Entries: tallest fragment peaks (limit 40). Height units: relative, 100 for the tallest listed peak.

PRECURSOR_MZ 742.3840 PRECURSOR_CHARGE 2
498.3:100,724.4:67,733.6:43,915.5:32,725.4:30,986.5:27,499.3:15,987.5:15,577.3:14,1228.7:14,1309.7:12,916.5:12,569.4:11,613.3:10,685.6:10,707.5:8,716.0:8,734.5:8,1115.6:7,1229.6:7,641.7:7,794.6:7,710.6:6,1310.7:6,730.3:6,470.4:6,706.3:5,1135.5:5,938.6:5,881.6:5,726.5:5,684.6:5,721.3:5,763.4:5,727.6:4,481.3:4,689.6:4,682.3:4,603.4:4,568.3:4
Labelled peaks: a4 470.4 | b4-NH3 481.3 | b4 498.3 | b4+i 499.3 | b5 569.4 | y6 603.4 | p-H2O²⁺ 733.6 | b7 794.6 | b8 881.6 | y9 915.5 | y9+i 916.5 | b9 938.6 | y10 986.5 | y10+i 987.5 | y11 1115.6 | y12 1228.7 | y12+i 1229.6 | b13 1309.7 | b13+i 1310.7
Peptide matches:
#1 VRIEAPQSGGGQER, 0.99
Molecular formula: C60H102N22O22
Calculated monoisotopic mass: 1482.7539 Da
Intensity explained: 60%
Cleavages seen: 8 of 13
Residues the ladder does not order: V1-R2, P6-Q7, G10-E13

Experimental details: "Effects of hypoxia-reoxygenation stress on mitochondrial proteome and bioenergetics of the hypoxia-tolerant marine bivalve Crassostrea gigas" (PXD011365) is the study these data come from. Organism: Magallana gigas. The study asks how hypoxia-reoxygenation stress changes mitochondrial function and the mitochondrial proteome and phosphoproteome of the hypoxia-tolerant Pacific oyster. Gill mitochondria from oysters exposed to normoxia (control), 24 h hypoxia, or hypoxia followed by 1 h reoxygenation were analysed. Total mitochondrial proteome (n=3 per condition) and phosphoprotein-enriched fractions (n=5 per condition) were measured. The sample: material: gill mitochondria; extract: phosphoprotein-enriched mitochondrial proteins. Proteins were digested with trypsin. Fragments were measured at unit resolution, so match them within 0.5 m/z.